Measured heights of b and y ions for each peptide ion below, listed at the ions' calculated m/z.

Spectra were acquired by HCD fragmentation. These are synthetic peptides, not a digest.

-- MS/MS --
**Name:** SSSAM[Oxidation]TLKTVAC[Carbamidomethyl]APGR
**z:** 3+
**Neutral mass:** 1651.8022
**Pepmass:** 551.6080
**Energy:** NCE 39
# m/e  I  Ion
165.100  6  y_3(2+)
175.071  24  b_2
175.119  34  y_1
232.140  5  y_2
329.193  56  y_3
400.230  39  y_4
480.258  15  y_9(2+)
536.800  2  y_10(2+)
560.261  65  y_5
587.324  7  y_11(2+)
627.297  2  b_12(2+)
631.298  100  y_6
660.842  5  y_12(2+)
696.360  4  y_13(2+)
711.342  6  b_14(2+)
730.366  47  y_7
739.876  5  y_14(2+)
783.392  3  y_15(2+)
831.414  93  y_8
923.450  6  b_9
959.509  48  y_9
1072.593  13  y_10
1173.641  9  y_11

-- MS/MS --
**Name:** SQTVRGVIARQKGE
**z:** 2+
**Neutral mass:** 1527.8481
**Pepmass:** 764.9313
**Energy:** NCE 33
# m/e  I  Ion
216.098  50  b_2
534.817  100  b_10(2+)
662.894  50  b_12(2+)
957.548  100  y_9

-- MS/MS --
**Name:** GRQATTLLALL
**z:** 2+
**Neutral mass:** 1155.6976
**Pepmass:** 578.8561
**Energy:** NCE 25
# m/e  I  Ion
132.102  3  y_1
245.186  37  y_2
316.223  6  y_3
364.706  5  b_7(2+)
413.226  2  b_4
421.248  39  b_8(2+)
429.307  2  y_4
456.767  100  b_9(2+)
513.309  27  b_10(2+)
615.321  3  b_6
728.405  12  b_7
841.489  22  b_8
912.526  95  b_9
1025.610  8  b_10

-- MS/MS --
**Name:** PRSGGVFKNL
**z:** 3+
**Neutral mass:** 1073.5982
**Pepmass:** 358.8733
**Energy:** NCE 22
# m/e  I  Ion
132.102  6  y_1
199.611  1  b_4(2+)
228.122  7  b_5(2+)
246.145  6  y_2
254.161  4  b_2
261.158  23  y_4(2+)
277.656  8  b_6(2+)
310.692  4  y_5(2+)
351.190  1  b_7(2+)
374.240  17  y_3
398.215  4  b_4
415.238  11  b_8(2+)
455.236  100  b_5
472.259  28  b_9(2+)
489.280  5  y_9(2+)
521.308  56  y_4
554.305  30  b_6
620.377  1  y_5
701.373  9  b_7
829.468  3  b_8

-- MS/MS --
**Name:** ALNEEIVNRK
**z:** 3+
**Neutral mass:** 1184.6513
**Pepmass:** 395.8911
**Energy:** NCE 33
# m/e  I  Ion
147.113  6  y_1
185.128  19  b_2
258.666  4  y_4(2+)
299.171  2  b_3
303.214  7  y_2
315.208  10  y_5(2+)
379.730  6  y_6(2+)
417.257  51  y_3
444.251  9  y_7(2+)
501.272  9  y_8(2+)
516.325  100  y_4
557.257  2  b_5
629.409  81  y_5
758.452  79  y_6
887.495  18  y_7
1001.537  6  y_8

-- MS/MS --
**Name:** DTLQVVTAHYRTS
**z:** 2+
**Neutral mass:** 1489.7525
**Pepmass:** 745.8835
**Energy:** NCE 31
# m/e  I  Ion
217.082  24  b_2
330.166  15  b_3
363.199  11  y_3
418.206  4  y_7(2+)
458.225  36  b_4
467.741  6  y_8(2+)
517.275  7  y_9(2+)
526.262  19  y_4
557.293  20  b_5
581.304  10  y_10(2+)
637.846  13  y_11(2+)
642.838  4  b_11(2+)
656.361  4  b_6
663.321  27  y_5
688.370  3  y_12(2+)
693.362  2  b_12(2+)
734.358  26  y_6
757.409  1  b_7
835.406  72  y_7
934.474  100  y_8
965.505  2  b_9
1033.542  65  y_9
1161.601  31  y_10
1274.685  5  y_11

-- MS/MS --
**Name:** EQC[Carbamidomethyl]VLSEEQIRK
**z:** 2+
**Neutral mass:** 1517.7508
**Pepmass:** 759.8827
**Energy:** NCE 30
# m/e  I  Ion
147.113  4  y_1
258.108  18  b_2
303.214  12  y_2
416.298  2  y_3
418.139  19  b_3
501.783  5  y_8(2+)
517.208  9  b_4
544.357  11  y_4
551.317  2  y_9(2+)
630.292  4  b_5
631.332  28  y_10(2+)
673.399  19  y_5
802.442  26  y_6
889.474  100  y_7
1002.558  100  y_8
1101.626  35  y_9
1261.657  40  y_10

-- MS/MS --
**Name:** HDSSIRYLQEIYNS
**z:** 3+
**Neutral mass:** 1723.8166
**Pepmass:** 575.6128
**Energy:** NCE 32
# m/e  I  Ion
106.050  6  y_1
220.093  7  y_2
253.093  10  b_2
348.675  1  b_6(2+)
430.206  1  b_7(2+)
486.749  7  b_8(2+)
550.778  20  b_9(2+)
615.299  100  b_10(2+)
671.841  23  b_11(2+)
753.373  4  b_12(2+)
810.394  2  b_13(2+)
972.490  2  b_8
1100.548  1  b_9
1229.591  8  b_10
1342.675  2  b_11